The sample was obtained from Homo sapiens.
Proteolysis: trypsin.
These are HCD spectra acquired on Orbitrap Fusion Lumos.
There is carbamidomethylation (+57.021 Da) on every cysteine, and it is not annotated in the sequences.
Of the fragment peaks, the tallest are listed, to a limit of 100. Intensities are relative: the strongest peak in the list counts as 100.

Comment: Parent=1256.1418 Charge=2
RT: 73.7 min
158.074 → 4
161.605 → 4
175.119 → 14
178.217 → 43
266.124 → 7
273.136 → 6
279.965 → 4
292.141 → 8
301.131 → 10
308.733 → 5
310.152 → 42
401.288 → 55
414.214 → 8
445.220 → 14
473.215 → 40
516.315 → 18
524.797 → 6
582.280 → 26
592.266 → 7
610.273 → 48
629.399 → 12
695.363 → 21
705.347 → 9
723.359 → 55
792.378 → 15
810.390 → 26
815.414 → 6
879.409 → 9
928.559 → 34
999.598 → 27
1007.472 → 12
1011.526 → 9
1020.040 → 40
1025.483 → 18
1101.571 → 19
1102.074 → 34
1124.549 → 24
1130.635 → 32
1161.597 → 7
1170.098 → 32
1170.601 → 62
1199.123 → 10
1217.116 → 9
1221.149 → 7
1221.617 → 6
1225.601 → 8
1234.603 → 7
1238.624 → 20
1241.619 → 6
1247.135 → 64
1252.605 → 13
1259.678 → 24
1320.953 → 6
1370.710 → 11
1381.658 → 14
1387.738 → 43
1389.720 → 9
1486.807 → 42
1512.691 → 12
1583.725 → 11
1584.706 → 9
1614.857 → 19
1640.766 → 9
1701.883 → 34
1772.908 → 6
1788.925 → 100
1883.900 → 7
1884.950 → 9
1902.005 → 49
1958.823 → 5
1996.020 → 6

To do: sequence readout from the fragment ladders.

The uncharged mass of the precursor at m/z 1256.1418 (2+) is 2510.269 Da.

y series (read from the C-terminus; start 19.018, water plus a proton):
y1 175.119: +156.101 = R
y3 401.288: +226.169 = possibly L/I + L/I
y4 516.315: +115.027 = D
y5 629.399: +113.084 = L/I
y7 928.559: +299.160 = a gap, perhaps L/I + W
y8 999.598: +71.039 = A
y9 1130.635: +131.037 = M
y10 1259.678: +129.043 = E
y11 1387.738: +128.060 = Q
y12 1486.807: +99.069 = V
y13 1614.857: +128.050 = Q
y14 1701.883: +87.026 = S
y15 1788.925: +87.042 = S
y16 1902.005: +113.080 = L/I
Between the last y ion and the whole peptide (MH+): 609.27 = a gap, not read here

b ladder from the N-terminus, baseline proton = 1.007:
b? 310.152: +309.145 = a gap, not read here
b? 473.215: +163.063 = Y
b? 610.273: +137.058 = H
b? 723.359: +113.086 = L/I
b? 810.390: +87.031 = S
b? 1025.483: +215.093 = a gap, perhaps N + T, or Q + S
b? 1124.549: +99.066 = V
b? 1252.605: +128.056 = Q
b? 1381.658: +129.053 = E
b? 1512.691: +131.033 = M
b? 1583.725: +71.034 = A

Partial sequence: [gap 309.145]YHLSSQVQEMA[gap 299.160]LD[gap 226.169]R. Read L as L or I.

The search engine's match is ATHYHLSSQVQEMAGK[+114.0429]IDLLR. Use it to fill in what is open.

309.145 = ATH (calculated 309.144)
299.160 = GK[+114.0429] (calculated 299.159)
226.169 = LL (calculated 226.168)
Its calculated mass is 2510.270 Da, and the precursor gives 2510.269.

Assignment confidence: 99%
Fragment matches: 175.12 -> y1, 273.14 -> int. HY-CO, 292.14 -> b3-H2O, 301.13 -> int. HY, 310.15 -> b3, 401.29 -> y3, 414.21 -> int. YHL, 445.22 -> a4, 473.22 -> b4, 516.32 -> y4, 582.28 -> a5, 592.27 -> b5-H2O, 610.27 -> b5, 629.40 -> y5, 695.36 -> a6, 705.35 -> b6-H2O, 723.36 -> b6, 810.39 -> b7, 879.41 -> b8-H2O, 928.56 -> y7, 999.60 -> y8, 1007.47 -> b9-H2O, 1011.53 -> y17-NH3²⁺, 1020.04 -> y17²⁺, 1025.48 -> b9, 1101.57 -> y18²⁺, 1102.07 -> y18²⁺ 13C, 1124.55 -> b10, 1130.64 -> y9, 1161.60 -> y19-NH3²⁺, 1170.10 -> y19²⁺, 1170.60 -> y19²⁺ 13C, 1234.60 -> b11-H2O, 1247.14 -> precursor-H2O²⁺, 1252.61 -> b11, 1259.68 -> y10, 1370.71 -> y11-NH3, 1381.66 -> b12, 1387.74 -> y11, 1486.81 -> y12, 1512.69 -> b13, 1583.73 -> b14, 1614.86 -> y13, 1701.88 -> y14, 1788.93 -> y15, 1902.01 -> y16